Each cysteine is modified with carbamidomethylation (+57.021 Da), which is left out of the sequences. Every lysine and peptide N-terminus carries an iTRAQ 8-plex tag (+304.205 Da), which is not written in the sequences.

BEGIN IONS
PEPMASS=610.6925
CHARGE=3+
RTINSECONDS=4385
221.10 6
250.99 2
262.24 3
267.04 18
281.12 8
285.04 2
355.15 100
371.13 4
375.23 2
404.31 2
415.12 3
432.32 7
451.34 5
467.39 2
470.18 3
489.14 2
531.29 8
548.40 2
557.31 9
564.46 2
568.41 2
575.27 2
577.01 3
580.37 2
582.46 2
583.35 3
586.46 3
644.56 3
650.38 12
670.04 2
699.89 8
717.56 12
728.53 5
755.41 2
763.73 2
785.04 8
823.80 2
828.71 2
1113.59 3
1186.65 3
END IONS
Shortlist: {"VSLLPDEQIVGISR": 0.99}
Modified residues: only the fixed ones
Molecular formula: C74[13C]7H140N21[15N]O25
Matched intensity: 36%
Backbone bonds with an ion: 9 of 13
Protein: Synaptotagmin-12 (Syt12, P97610)
Position in protein: 194-207
Order taken from the database: S2-L4, P5-D6, E7-Q8
Assigned peaks:
y2	262.24
y3	375.23
y4	432.32
y5	531.29
y6	644.56
y8++	451.34
y10	1113.59
y10++	557.31
b1	404.31
b4	717.56
b8	1186.65
b9++	650.38
b10++	699.89
b11++	728.53
b12++	785.04
b13++	828.71
y10-H2O++	548.40
b3-H2O	586.46

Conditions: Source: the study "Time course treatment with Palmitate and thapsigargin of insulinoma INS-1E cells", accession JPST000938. The sample was obtained from Rattus rattus. Sample details: material: INS-1E insulinoma cells; strain: INS-1E. Enzymatic digestion was performed using trypsin. The measurements used LTQ Orbitrap Velos as the mass spectrometer and CID for fragmentation. Fragment m/z values are accurate only to about 0.5.